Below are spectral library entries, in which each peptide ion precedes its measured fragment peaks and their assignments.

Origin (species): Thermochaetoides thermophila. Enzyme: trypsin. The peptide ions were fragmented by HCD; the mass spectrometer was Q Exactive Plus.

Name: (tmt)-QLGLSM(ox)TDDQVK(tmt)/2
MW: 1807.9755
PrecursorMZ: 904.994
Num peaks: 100
110.071 30
138.054 46
149.471 16
149.496 20
149.508 16
149.514 22
149.520 23
149.526 24
149.532 23
149.538 55
149.545 97
149.550 95
149.558 245
149.564 85
149.571 71
149.577 49
149.583 32
149.589 20
149.595 23
149.602 25
149.613 17
168.065 16
173.149 18
173.466 122
175.118 23
176.159 19
226.575 16
230.169 176 intact tag
248.180 79
330.233 49 a1
339.168 17
358.228 112 b1
376.275 161 y1
422.792 18
469.632 17
471.313 62 b2
475.345 26 y2
484.749 20
498.747 27
528.331 66 b3
533.258 32
542.262 36
571.378 18
593.333 18
602.371 34
603.403 80 y3
613.417 18
641.415 31 b4
642.421 34
700.451 21 a5
718.429 21 y4
719.432 40
727.418 23
728.451 35 b5
801.468 19
802.409 18
804.705 16
806.867 30
833.456 47 y5
859.428 59
864.486 54
871.438 20
871.785 16
872.995 120 p-CH4SO++
873.495 999
876.490 16
896.494 33
896.977 29
898.508 46
934.501 24 y6
942.465 22
991.522 16
992.537 19
999.568 18
1018.544 23
1027.556 28 b8-CH4SO
1028.564 34 b8-CH4SO 13C
1079.582 16
1088.539 16
1104.570 32 y8-CH4SO
1105.573 46
1142.584 20 b9-CH4SO
1143.587 48
1207.582 25
1274.668 28
1275.676 54
1339.688 16
1340.689 17
1370.723 17
1387.749 29
1388.762 42
1412.646 16
1434.715 16
1516.813 16
1587.853 45
1588.854 63
1590.851 35
1591.863 47
1652.846 25
1678.916 17
Match probability: 0.99

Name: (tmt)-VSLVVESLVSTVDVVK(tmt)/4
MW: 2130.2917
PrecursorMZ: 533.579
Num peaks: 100
102.054 27 imm E
161.091 17 ST-CO internal
171.076 24 ST-H2O internal
171.149 34 VV-CO internal
173.128 63 SL-CO internal
173.471 75
181.060 13
185.164 21 LV-CO internal
187.107 149 VS internal
189.087 44 ST internal
199.071 50 ES-H2O internal
199.144 19 VV internal
201.123 102 SL internal
213.159 20 LV internal
215.102 59 VD internal
217.081 17 ES internal
229.118 68 VE internal
230.169 66 intact tag
238.175 49 y2++
239.095 16
252.133 22
255.170 15
270.144 74 VST-H2O internal
282.181 26 SLV-H2O internal
288.155 24 VST internal
298.139 102 VES-H2O internal
300.191 41 SLV internal
312.155 39 ESL-H2O internal
314.170 21 VDV internal
314.714 20
316.149 83 VES internal
329.237 30 b1
330.165 44 ESL internal
359.248 13 y1-NH3
364.249 78
367.160 33
369.212 23
375.272 41
376.275 976 y1
383.228 28
385.172 32
401.239 22 LVST internal
403.181 82 STVD internal
411.223 53
416.269 97 b2
428.769 78
429.234 34 VESL internal
452.249 18
463.280 172
466.229 25
468.279 15
470.259 14
472.286 105
474.254 13
474.340 33
475.343 999 y2
484.240 32
498.253 13
501.358 52 a3
502.249 52
505.826 25
510.292 17
511.343 26 b3-H2O
514.829 13
519.822 147
528.301 16
528.350 15
528.828 36
529.354 434 b3
569.360 14
574.411 219 y3
578.362 61
581.293 26
583.306 16
599.303 21
600.428 37 a4
601.318 19
612.873 19
627.419 42
628.422 931 b4
680.360 21
688.439 15
689.438 497 y4
698.369 13
702.365 12
726.487 12
727.491 421 b5
788.506 97 y5
831.409 13
856.533 150 b6
889.551 66 y6
925.554 293 b7-H2O
940.566 23
943.564 209 b7
976.586 134 y7
1038.637 73 b8-H2O
1056.649 82 b8
1075.651 26 y8
1155.714 61 b9
1929.574 16
Match probability: 0.99

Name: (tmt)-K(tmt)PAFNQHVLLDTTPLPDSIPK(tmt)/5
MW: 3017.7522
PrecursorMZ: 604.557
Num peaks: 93
110.071 37 imm H
173.467 89
183.149 62 PL-CO internal
185.092 34 PD-CO internal
203.065 12 DS internal
211.143 25 PL internal
213.086 123 PD internal
230.169 53 intact tag
237.167 149 y2++
248.180 16
272.123 33
282.108 218 PDS-H2O internal
294.217 15 b1++
300.118 147 PDS internal
319.209 10
367.196 29
376.275 104 y1
385.207 31
395.190 28
413.200 11 LPDS internal
418.589 20
418.921 25
423.223 11 PLPD internal
427.919 92 b7+++
443.265 16 y6++
451.610 15
460.942 91 b8+++
461.276 94 b8+++ 13C
472.325 52
473.026 11
473.327 999 y2
482.260 11
489.307 10
498.301 23
498.637 131 b9+++
508.816 13 b5++
526.999 11
536.331 56 b10+++
558.849 12
572.846 105 b6++
574.339 10
574.674 152 b11+++
576.354 11
587.426 33 b1
602.020 13
602.353 144
608.356 27 b12+++
612.693 17
615.693 12
621.361 75
626.702 13
627.376 42
627.700 23
629.697 10
630.031 194
632.706 12
635.702 11
636.035 79
636.369 103
640.873 11 y10-NH3++
641.376 206 b7++
642.038 24 b13+++
645.044 11
653.712 20
659.715 67
668.387 34 y16+++
668.720 53 y16+++ 13C
673.444 28 y4
676.912 19
690.410 18
690.910 182 b8++
716.409 13
733.455 14
747.452 111 b9++
788.468 23 y5
803.994 78 b10++
861.007 11
861.507 110 b11++
885.522 67 y6
890.530 11
903.026 59 b12-H2O++
912.030 21 b12++
931.534 32
940.542 40
944.543 79
948.552 11
953.548 66 b13-H2O++
962.554 38 b13++
989.569 15
1002.577 16
1067.617 16 b15++
1068.123 27 b15++ 13C
1144.685 28 b6
Match probability: 0.99

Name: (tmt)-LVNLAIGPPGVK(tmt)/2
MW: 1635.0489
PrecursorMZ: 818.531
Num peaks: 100
110.071 140
120.080 166
133.042 64
136.075 165
141.101 70
159.091 71
169.097 120
173.464 354
173.474 73
175.119 117
176.159 78
200.139 95
214.118 73
230.170 952 intact tag
240.133 74
248.180 406
271.139 95
283.140 97
301.113 74
301.206 69
313.243 56
315.258 163 a1
343.253 344 b1
363.198 58
376.275 936 y1
388.239 84
442.322 257 b2
462.266 94
473.328 73
475.343 77 y2
487.306 122
489.359 801
499.342 59
532.363 55 y3
545.236 109
556.365 384 b3
565.280 179
577.293 62
601.350 224
602.444 182
629.418 226 y4
641.452 134 a4
669.449 407 b4
672.385 347
673.293 70
700.347 90
700.419 96
701.374 59
712.490 58 a5
716.487 402
724.359 159
726.470 692 y5
728.344 477
728.947 145
734.932 65
740.486 771 b5
742.439 56
742.945 964
783.492 999 y6
785.473 282
801.353 59
807.395 149
810.026 156
815.553 67
826.990 55
841.425 337
853.570 476 b6
855.564 76
871.395 93
872.576 350
884.012 144
896.576 372 y7
900.499 231
910.590 393 b7
920.483 256
956.450 138
967.612 288 y8
984.479 101
985.660 79
1013.467 104
1014.538 73
1015.056 234
1015.557 356
1079.086 102
1079.584 151
1080.694 58 y9
1088.103 79
1090.583 128
1127.621 58
1129.620 56
1141.537 66
1143.117 77
1194.739 111 y10
1250.624 69
1260.793 57 b11
1293.806 106 y11
1358.585 58
1478.936 163
1480.924 82
1482.940 63
Match probability: 0.99

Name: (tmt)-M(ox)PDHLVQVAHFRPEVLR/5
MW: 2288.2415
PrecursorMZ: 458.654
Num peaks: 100
110.071 891 imm H
120.081 53 imm F
143.109 59
158.092 32 y1-NH3
173.468 64
175.119 271 y1
183.112 36
185.164 120 LV-CO internal
200.139 32 VQ-CO internal
209.103 74 AH internal
213.159 44 LV internal
223.155 59 HL-CO internal
228.134 84 VQ internal
230.170 135 intact tag
240.143 42
248.180 64
251.149 55 HL internal
257.139 34 HF-CO internal
260.204 35
272.142 35
285.134 51 HF internal
285.212 36
287.150 71
288.202 70 y2
304.174 37 FR internal
308.673 68
313.207 98
317.678 111
322.671 37
331.676 299
340.672 54
343.253 32
349.677 222
351.869 209 y8+++
354.670 59 b4-H2O++
363.675 414 b4++
364.212 39
374.220 34
376.275 148
377.204 161 b1
379.212 41
385.237 69 y6++
387.270 134 y3
388.217 222
406.219 105
411.210 53 b5-H2O++
420.216 360 b5++
425.997 43
427.286 37
437.752 133
442.254 45
442.454 53
442.653 32
445.253 43
445.584 99
445.855 52 p-CH4SO^5
446.056 87 p-CH4SO^5 13C
446.260 94 a2
455.753 52
460.744 43 b6-H2O++
469.751 257 b6++
478.265 87
501.781 187
505.317 149
518.787 179 y8-NH3++
525.286 524 b3-CH4SO
527.300 999 y8++
530.272 32 FRPE internal
533.780 224 b7++
554.302 48 y9-NH3++
562.819 596 y9++
567.660 33 y14+++
567.810 43
576.354 130
589.284 147 b3
612.353 337 y10++
613.364 373 y5
617.345 36
618.401 56
629.336 33
644.335 46
656.344 47
659.359 46
662.345 141 b4-CH4SO
667.323 38
667.387 33
667.870 156 y11-NH3++
676.382 343 y11++
682.376 38
725.917 200 y12++
726.343 188 b4
752.442 68 y6-NH3
775.431 33 b5-CH4SO
782.458 97 y13++
851.489 51
856.506 37
874.502 47 b6-CH4SO
879.484 40
899.508 154 y7-NH3
938.495 32 b6
Match probability: 0.99

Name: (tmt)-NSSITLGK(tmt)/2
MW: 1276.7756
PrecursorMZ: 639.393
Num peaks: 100
101.071 66
110.071 289
133.043 76
173.149 40
173.465 136
176.159 49
188.159 43
230.170 656 intact tag
248.180 999
268.656 103
287.191 48
300.676 191
314.673 198
342.194 69
344.212 136 b1
356.192 72
365.197 114
376.275 572 y1
394.717 59
406.265 47
422.209 41
431.245 88 b2
433.296 190 y2
434.259 85
445.212 61
491.281 471
500.925 143
501.261 88
501.596 43
506.930 183
507.264 172
507.598 87
518.276 142 b3
529.610 56
529.833 45
529.940 55
535.613 69
535.946 87
536.306 709
538.305 57
538.941 123
539.273 143
539.607 66
544.944 331
545.278 317
545.612 150
546.380 108 y3
567.302 48
567.636 84
567.969 54
573.306 77
573.641 88
576.968 40
582.640 96
582.973 71
588.314 46
588.648 46
600.346 100
603.364 55 a4
607.342 610
617.382 55
625.659 49
628.341 167
630.395 138 p-H2O++
630.884 248 p-NH3++
631.361 175 b4
645.341 46
647.430 224 y4
678.380 622
688.376 55
693.325 46
729.392 43
732.408 169 b5
759.891 366
760.507 66 y5
789.413 193
790.406 109
794.402 49
802.916 129
806.439 141
807.908 82
816.410 79
816.913 785
827.479 45 b6-H2O
845.493 111 b6
847.544 88 y6
859.457 183
873.456 114
891.443 41
902.512 43 b7
904.437 54
920.526 49
934.576 128 y7
937.485 44
1005.485 46
1048.622 96
1103.638 43
1119.660 204
1120.656 523
1123.667 350
Match probability: 0.99